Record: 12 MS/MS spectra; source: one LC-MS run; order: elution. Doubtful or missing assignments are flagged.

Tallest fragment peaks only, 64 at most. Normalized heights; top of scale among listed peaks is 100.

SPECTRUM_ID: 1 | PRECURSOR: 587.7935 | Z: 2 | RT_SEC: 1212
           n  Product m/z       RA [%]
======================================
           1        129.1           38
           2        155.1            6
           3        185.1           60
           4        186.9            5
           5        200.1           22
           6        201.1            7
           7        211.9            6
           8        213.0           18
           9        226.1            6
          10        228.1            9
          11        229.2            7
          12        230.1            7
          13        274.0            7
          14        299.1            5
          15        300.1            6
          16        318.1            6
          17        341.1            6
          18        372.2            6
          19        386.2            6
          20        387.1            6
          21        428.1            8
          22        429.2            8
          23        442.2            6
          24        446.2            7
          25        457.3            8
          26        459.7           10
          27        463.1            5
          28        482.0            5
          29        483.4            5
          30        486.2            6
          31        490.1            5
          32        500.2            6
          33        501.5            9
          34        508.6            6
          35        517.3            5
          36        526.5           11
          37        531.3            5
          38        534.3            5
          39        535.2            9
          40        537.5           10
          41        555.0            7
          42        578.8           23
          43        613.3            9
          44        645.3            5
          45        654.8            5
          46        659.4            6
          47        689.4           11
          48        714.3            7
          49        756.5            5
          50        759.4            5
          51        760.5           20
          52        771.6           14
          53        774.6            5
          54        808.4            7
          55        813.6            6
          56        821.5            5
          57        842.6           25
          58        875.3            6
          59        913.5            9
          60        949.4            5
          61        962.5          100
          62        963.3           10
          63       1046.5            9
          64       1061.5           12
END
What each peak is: y8 (962.5) | a2 (185.1) | precursor-H2O²⁺ (578.8) | y6 (760.5) | b2 (213.0) | y9 (1061.5) | y5 (689.4) | y8 isotope (963.3) | y3 (446.2) | y2 (318.1) | y1 (155.1) | y7 (875.3) | b5 (486.2) | y9²⁺ (531.3)
Call: LVSDANEQYK(+8.01)
Match confidence: 0.99

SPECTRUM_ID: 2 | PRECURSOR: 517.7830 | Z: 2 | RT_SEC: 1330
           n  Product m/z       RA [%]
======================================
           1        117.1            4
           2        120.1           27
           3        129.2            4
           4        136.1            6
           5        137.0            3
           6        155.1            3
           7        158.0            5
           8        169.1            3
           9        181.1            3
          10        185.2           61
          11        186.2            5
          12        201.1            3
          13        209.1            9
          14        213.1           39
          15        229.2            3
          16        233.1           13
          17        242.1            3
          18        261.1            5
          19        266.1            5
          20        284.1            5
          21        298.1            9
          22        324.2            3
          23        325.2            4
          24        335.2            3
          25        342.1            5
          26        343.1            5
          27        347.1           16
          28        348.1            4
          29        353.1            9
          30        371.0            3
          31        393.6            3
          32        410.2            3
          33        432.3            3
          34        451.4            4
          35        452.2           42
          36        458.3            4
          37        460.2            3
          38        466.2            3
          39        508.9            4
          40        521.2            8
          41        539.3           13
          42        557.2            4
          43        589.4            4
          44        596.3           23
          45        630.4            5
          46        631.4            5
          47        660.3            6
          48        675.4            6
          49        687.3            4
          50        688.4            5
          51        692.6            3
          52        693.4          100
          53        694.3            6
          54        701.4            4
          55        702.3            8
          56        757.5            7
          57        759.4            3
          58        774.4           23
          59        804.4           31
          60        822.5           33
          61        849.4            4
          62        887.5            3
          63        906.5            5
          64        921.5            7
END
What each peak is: y7 (693.4) | a2 (185.2) | y4 (452.2) | b2 (213.1) | y8 (822.5) | y8-H2O (804.4) | y6 (596.3) | y7²⁺ (347.1) | y5 (539.3) | y5-H2O (521.2) | y9 (921.5) | y7 isotope (694.3) | y7-H2O (675.4) | y2 (284.1) | y2-H2O (266.1) | b3 (342.1) | y1 (155.1) | b3-H2O (324.2)
Call: LVEPGSPAEK(+8.01)
Match confidence: 0.99

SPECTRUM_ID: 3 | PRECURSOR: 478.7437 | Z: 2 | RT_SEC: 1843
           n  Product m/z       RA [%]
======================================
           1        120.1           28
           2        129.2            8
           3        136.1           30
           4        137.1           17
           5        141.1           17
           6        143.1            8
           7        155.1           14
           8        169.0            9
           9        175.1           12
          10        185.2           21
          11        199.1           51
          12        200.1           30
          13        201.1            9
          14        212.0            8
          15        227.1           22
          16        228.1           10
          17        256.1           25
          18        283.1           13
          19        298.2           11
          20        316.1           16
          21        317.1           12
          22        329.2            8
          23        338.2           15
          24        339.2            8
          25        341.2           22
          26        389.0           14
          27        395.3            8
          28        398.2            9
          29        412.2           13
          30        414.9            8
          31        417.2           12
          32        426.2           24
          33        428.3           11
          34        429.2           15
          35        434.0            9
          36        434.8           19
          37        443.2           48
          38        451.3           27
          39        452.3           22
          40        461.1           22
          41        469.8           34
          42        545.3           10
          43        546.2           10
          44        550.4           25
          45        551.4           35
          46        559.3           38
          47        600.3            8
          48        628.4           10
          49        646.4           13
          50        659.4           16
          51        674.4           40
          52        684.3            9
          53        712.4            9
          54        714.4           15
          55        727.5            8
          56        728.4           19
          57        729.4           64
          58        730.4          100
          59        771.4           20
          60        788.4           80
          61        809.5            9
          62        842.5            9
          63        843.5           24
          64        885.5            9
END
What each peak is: y6 (788.4) | y7²⁺ (443.2) | y5 (674.4) | y4 (559.3) | precursor-H2O²⁺ (469.8) | immonium F (120.1) | y1 (185.2) | y6-NH3 (771.4) | a2 (141.1) | b6 (659.4) | y3 (412.2) | b3 (283.1) | y2 (298.2) | b5 (545.3) | b2 (169.0) | y7 (885.5) | b4 (398.2) | y3-NH3 (395.3)
Call: APNDFNLR(+10.01)
Match confidence: 0.99

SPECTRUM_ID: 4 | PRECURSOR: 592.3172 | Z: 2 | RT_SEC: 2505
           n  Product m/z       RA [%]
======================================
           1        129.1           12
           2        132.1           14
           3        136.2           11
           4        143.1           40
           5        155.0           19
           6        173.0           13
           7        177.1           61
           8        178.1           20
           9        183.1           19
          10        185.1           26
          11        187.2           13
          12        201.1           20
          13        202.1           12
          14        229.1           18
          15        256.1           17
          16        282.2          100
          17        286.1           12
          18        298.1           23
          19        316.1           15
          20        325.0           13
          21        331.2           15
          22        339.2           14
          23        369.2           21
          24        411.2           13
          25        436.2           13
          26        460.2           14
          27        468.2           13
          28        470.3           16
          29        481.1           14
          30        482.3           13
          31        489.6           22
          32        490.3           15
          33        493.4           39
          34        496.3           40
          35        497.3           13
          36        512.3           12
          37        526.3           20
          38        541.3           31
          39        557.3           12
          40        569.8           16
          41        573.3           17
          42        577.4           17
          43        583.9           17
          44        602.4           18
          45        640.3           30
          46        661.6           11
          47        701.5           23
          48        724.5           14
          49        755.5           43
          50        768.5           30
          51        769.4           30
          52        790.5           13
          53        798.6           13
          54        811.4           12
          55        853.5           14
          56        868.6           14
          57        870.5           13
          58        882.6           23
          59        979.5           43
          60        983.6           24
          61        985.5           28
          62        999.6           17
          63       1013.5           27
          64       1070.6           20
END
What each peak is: y7 (755.5) | y5 (541.3) | y6 (640.3) | y9 (983.6) | b3-H2O (298.1) | y3 (369.2) | b2 (201.1) | b5-H2O (526.3) | b2-H2O (183.1) | y1 (155.0) | y2 (256.1) | y4 (470.3) | b3 (316.1) | y8 (868.6) | a2 (173.0) | b4-H2O (411.2)
Call: EADLDVATITK(+8.01)
Match confidence: 0.99

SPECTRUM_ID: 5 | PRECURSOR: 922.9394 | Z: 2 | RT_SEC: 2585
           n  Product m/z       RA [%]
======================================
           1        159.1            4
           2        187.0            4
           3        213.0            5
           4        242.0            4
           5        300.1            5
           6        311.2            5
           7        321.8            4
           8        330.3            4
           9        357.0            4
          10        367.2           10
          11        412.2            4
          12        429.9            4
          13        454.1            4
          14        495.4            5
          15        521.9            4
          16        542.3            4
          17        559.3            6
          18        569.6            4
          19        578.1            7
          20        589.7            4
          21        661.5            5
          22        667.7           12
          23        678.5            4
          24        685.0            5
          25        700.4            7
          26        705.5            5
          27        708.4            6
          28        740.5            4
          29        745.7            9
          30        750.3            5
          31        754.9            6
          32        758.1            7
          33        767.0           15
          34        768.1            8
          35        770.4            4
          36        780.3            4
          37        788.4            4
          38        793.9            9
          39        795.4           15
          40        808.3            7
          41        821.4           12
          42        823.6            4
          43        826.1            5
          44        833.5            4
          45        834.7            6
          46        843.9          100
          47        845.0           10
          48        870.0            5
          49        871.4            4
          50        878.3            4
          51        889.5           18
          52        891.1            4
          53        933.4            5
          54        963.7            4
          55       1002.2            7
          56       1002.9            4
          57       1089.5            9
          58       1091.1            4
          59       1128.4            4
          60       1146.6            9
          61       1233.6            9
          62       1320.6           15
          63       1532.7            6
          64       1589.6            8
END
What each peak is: y18²⁺ (843.9) | y9 (889.5) | y16²⁺ (767.0) | y17²⁺ (795.4) | y14 (1320.6) | y12 (1146.6) | y13 (1233.6) | y11 (1089.5) | y16 (1532.7) | y5 (559.3) | y3 (311.2) | y5-NH3 (542.3) | b2 (159.1) | y9-H2O (871.4) | y4 (412.2)
Call: GTPGPDSSGSLGSGEFTGVK(+8.01)
Match confidence: 0.99

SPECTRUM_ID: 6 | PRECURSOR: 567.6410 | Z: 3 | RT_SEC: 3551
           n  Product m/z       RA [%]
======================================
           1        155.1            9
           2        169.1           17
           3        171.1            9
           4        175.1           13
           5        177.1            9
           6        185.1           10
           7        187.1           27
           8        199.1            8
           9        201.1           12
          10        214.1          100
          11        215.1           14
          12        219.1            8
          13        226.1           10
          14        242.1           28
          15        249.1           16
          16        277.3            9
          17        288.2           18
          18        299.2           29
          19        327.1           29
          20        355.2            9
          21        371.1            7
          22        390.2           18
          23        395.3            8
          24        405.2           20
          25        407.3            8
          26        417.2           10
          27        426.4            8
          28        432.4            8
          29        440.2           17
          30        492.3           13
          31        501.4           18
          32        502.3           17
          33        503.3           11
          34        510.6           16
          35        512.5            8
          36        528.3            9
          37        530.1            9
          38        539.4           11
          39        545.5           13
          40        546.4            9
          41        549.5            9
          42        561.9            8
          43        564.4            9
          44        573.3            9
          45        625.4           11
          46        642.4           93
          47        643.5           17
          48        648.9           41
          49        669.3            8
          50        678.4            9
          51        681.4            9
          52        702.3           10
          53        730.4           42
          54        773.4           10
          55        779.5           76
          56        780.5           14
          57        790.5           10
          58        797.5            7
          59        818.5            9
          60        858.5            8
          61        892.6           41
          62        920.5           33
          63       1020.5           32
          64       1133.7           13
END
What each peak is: a2 (214.1) | y5 (642.4) | y6 (779.5) | y11²⁺ (730.4) | y10²⁺ (648.9) | y7 (892.6) | y8 (1020.5) | b2 (242.1) | b3 (405.2) | y2 (288.2) | y6²⁺ (390.2) | y5 isotope (643.5) | y8²⁺ (510.6) | y6 isotope (780.5) | y9 (1133.7) | y1 (175.1) | y4 (545.5) | y3 (417.2) | b5 (681.4) | y4-NH3 (528.3) | precursor-H2O³⁺ (561.9)
Call: (+57.02)-ALYYLQIHPQELR
Match confidence: 0.65

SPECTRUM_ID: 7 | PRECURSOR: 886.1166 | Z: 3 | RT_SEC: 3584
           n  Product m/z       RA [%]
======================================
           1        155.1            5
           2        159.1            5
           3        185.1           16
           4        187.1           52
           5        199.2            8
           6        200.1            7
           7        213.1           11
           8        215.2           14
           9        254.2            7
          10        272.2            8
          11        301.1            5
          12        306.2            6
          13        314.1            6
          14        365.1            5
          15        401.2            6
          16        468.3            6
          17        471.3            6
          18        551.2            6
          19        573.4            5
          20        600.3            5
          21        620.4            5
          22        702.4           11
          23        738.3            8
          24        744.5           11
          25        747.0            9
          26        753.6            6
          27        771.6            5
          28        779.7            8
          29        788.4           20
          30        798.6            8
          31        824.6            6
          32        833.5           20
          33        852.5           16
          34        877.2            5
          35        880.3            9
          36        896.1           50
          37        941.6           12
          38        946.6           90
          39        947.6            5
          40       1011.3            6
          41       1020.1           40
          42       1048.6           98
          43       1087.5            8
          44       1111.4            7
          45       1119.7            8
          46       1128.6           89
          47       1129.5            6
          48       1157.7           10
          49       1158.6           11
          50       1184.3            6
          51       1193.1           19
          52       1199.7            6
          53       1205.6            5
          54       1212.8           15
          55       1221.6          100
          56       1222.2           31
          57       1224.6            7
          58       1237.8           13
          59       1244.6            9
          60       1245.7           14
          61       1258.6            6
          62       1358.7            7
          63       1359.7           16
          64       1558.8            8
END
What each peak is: y23²⁺ (1221.6) | y20²⁺ (1048.6) | y18²⁺ (946.6) | y21²⁺ (1128.6) | a2 (187.1) | y17²⁺ (896.1) | y19²⁺ (1020.1) | y15²⁺ (788.4) | y22²⁺ (1193.1) | y16²⁺ or y24³⁺ (852.5) | y1 (185.1) | y23-H2O²⁺ (1212.8) | b2 (215.2) | y12 (1237.8) | y9 (941.6) | y13²⁺ (702.4) | precursor-H2O³⁺ (880.3) | y15-NH3 (1558.8) | b3 (272.2) | y15-H2O²⁺ (779.7) | y14²⁺ (738.3) | b3-H2O (254.2) | b4 (401.2) | y22-H2O²⁺ (1184.3) | y9²⁺ (471.3) | y19-H2O²⁺ (1011.3) | y5 (573.4) | b6-H2O (600.3)
Call: TLGEC(+57.02)GFTSQTAR(+10.01)PQAPATVGLAFR(+10.01)
Match confidence: 0.99

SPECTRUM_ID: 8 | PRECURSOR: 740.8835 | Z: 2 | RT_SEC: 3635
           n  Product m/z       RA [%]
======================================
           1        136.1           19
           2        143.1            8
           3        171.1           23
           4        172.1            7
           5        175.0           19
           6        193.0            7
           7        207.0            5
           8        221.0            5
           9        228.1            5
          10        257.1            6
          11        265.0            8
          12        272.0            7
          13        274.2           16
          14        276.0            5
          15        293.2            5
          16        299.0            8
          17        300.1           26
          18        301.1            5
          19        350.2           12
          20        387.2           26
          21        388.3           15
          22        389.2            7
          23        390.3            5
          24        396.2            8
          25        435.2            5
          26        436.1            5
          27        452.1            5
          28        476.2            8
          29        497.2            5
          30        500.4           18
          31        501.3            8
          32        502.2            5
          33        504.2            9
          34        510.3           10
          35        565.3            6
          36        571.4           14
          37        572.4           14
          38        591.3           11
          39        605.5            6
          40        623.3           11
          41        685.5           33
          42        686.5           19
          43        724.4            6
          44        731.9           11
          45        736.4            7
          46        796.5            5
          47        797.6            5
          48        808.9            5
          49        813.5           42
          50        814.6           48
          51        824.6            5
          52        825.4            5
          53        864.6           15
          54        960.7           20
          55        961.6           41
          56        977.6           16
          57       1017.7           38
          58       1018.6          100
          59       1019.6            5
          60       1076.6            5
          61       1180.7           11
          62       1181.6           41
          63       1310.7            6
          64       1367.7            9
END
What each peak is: b3-H2O (300.1) | b4-H2O (387.2) | y8-NH3 (960.7) | a2 (175.0) | y8 (977.6) | y7 (864.6) | y5 (623.3) | precursor-H2O²⁺ (731.9) | y4 (510.3) | b5 (504.2) | y3 (396.2) | y2 (299.0) | a5 (476.2) | y6 (736.4) | y5-H2O (605.5) | y9 (1076.6)
Call: SDDSVIQLLNPNR(+10.01)
Match confidence: 0.99

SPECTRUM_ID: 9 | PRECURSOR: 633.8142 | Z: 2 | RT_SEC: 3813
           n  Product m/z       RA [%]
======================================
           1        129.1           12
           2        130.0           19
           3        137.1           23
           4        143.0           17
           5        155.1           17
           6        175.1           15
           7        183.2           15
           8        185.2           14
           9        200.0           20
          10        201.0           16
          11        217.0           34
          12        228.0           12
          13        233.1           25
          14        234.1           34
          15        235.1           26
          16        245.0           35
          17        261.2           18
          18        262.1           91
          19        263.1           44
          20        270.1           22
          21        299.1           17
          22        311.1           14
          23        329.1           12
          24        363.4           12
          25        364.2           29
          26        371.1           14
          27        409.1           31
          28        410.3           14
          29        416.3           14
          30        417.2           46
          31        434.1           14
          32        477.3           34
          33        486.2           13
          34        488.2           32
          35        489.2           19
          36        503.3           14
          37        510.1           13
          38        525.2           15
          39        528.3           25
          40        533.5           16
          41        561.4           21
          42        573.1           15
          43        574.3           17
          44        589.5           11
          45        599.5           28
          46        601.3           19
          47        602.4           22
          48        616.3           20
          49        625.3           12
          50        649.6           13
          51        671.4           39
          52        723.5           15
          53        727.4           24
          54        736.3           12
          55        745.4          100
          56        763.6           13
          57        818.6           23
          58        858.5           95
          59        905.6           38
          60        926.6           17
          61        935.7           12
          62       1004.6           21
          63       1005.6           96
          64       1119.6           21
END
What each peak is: y6 (745.4) | y8 (1005.6) | y7 (858.5) | b2 (262.1) | y3 (417.2) | b2-NH3 (245.0) | a2 (234.1) | y4 (488.2) | b3 (409.1) | y6-H2O (727.4) | y1-H2O (137.1) | y2 (270.1) | y9 (1119.6) | y5 (616.3) | y1 (155.1) | y8²⁺ (503.3)
Call: FNFLEQAFDK(+8.01)
Match confidence: 0.99

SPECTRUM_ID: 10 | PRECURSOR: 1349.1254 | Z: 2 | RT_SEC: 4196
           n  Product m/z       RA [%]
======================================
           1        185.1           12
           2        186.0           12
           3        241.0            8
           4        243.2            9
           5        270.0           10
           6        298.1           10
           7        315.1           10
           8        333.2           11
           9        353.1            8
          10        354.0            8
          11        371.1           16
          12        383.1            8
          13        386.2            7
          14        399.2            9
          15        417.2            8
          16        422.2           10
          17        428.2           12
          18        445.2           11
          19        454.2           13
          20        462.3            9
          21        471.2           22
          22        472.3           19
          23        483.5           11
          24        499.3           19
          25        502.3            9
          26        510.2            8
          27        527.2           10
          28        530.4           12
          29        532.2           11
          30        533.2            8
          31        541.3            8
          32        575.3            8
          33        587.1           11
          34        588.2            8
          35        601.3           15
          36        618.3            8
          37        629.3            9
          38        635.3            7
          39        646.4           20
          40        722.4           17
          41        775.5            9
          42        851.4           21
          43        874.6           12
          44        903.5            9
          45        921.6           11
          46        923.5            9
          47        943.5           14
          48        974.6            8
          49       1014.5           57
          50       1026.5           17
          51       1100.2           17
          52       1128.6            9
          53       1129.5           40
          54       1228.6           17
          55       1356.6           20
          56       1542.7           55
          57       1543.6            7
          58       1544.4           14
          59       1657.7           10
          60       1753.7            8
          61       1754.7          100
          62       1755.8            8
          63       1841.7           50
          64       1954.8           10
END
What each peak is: y13 (1754.7) | y7 (1014.5) | y11 (1542.7) | y14 (1841.7) | y8 (1129.5) | a5 (471.2) | y6 (851.4) | y10 (1356.6) | b6 (646.4) | y3 (472.3) | b5 (499.3) | y17²⁺ (1100.2) | y16²⁺ (1026.5) | y5 (722.4) | y9 (1228.6) | y2 (371.1) | b9 (943.5) | y3-H2O (454.2) | b2 (186.0) | b4 (428.2) | y1 (185.1) | y14²⁺ (921.6) | y12 (1657.7) | b3 (315.1) | b3-NH3 (298.1) | y15 (1954.8) | b6-NH3 (629.3) | y2-H2O (353.1) | y13 isotope (1755.8) | y11 isotope (1543.6) | y4 (635.3)
Call: GQELAFPLSPDWQVDYESYTWR(+10.01)
Match confidence: 0.99

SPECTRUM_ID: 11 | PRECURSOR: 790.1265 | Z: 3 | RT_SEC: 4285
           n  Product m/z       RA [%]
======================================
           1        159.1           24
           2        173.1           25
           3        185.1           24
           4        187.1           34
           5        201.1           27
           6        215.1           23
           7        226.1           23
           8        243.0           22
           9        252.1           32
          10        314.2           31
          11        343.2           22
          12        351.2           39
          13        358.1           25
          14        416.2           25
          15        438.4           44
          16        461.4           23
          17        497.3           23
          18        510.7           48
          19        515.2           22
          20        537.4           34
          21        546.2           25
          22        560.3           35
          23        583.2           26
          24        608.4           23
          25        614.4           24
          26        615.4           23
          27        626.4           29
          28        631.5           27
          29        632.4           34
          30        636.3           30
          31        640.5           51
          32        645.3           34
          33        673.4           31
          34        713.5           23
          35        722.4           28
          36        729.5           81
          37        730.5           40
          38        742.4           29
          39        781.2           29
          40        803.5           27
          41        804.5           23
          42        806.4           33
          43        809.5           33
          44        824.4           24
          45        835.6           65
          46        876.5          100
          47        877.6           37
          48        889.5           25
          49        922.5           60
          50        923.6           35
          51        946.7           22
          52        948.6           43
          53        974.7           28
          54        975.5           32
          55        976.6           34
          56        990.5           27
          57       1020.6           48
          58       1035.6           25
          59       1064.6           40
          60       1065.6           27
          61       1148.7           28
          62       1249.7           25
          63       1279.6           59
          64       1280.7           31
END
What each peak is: y8 (835.6) | b10²⁺ (510.7) | b10 (1020.6) | y4 (438.4) | y9 (948.6) | y3 or a3 (351.2) | b11²⁺ (560.3) | b5 (537.4) | b6-H2O (632.4) | b8-H2O (806.4) | y11 (1148.7) | y7 (722.4) | y12 (1249.7) | b8 (824.4) | b9²⁺ (461.4) | y6 (608.4)
Call: HQLASISSPVVTSLLINLGSPVK(+8.01)
Match confidence: 0.99

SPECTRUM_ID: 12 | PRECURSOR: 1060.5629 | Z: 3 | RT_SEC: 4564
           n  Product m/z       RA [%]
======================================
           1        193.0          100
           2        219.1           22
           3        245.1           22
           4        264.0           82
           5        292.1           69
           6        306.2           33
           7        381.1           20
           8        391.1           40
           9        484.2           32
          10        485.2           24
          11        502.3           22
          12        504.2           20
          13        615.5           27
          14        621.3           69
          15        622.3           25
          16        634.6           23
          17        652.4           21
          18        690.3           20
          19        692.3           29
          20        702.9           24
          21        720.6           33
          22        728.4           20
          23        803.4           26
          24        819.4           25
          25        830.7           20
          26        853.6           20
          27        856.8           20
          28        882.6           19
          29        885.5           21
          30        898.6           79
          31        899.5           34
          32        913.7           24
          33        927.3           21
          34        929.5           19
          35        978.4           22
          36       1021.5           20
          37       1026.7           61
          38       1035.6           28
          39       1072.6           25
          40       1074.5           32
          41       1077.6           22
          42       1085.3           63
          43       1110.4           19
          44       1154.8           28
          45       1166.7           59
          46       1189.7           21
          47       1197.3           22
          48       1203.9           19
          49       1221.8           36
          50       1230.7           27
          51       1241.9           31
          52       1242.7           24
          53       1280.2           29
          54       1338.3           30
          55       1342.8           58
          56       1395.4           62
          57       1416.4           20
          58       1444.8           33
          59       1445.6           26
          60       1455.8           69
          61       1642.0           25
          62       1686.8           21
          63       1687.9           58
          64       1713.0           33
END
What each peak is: a1 (193.0) | a2 (264.0) | y8 (898.6) | b5 (621.3) | b2 (292.1) | y13 (1455.8) | y20²⁺ (1085.3) | y25²⁺ (1395.4) | y9 (1026.7) | y21²⁺ (1166.7) | y12 (1342.8) | b3 (391.1) | y8 isotope (899.5) | y26²⁺ (1444.8) | y16 (1713.0) | y11 (1241.9) | y23²⁺ (1280.2) | a6 (692.3) | y19²⁺ (1035.6) | y10 (1154.8) | y5 (615.5) | y22²⁺ (1230.7) | y15 (1642.0) | b5 isotope (622.3) | y17²⁺ (913.7) | y11 isotope (1242.7) | y18²⁺ (978.4) | b19²⁺ (1077.6) | y4 (502.3) | y18³⁺ (652.4) | y13²⁺ (728.4) | b9 (1110.4)
Call: (+57.02)-YAVDDVQYVDEIASVLTSQKPSVLLTLR
Match confidence: 0.60

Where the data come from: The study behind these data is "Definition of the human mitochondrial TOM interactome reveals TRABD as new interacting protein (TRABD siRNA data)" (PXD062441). Organism of origin: Homo sapiens. The study maps the human mitochondrial TOM complex interactome and identifies TRABD as a new interactor. In this dataset, HEK293 cells were treated with TRABD siRNA or non-targeting siRNA, SILAC labelled, and lysates were mixed to measure the effect of TRABD knockdown on the cellular proteome, in four biological replicates with a label switch. Recorded for this sample: strain: HEK293 Flp-In T-REx; material: whole cell lysate; medium: SILAC DMEM high glucose with 10% dialyzed FBS; time: 72 h after siRNA transfection; silac mix: TRABD siRNA versus non-targeting siRNA. Peptides were produced with trypsin as the protease. Recorded with HCD fragmentation (instrument: Orbitrap Ascend). Fragments were measured at unit resolution, so match them within 0.5 m/z.